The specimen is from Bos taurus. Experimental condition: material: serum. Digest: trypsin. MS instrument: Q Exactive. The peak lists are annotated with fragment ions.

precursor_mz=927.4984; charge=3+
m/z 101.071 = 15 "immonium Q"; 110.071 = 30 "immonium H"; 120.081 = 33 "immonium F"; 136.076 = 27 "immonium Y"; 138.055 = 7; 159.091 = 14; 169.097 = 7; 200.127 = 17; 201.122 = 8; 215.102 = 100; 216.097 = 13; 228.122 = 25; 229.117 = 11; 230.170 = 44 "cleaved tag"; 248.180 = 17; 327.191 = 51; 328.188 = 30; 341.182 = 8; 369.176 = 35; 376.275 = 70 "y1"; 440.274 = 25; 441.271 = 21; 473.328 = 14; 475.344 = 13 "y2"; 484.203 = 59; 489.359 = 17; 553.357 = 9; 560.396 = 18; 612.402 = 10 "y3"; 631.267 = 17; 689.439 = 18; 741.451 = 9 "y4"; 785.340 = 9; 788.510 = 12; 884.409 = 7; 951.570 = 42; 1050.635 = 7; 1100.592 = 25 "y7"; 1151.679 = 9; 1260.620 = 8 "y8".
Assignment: (tmt)-VLIAFSQYLQQC(cam)PFDEHVK(tmt) 90%
Chemical formula: C123[13C]8H200N28[15N]2O34S | Calculated mass: 2779.4773 Da | Error: -1.4 ppm | Explained intensity: 31% | Cleavages seen: 6 of 18 | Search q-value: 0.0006 | Neutral mass: 2779.473 Da | Cleavage: one end was not made by the enzyme | Order not shown by the fragments: V1-Q11, P13-D15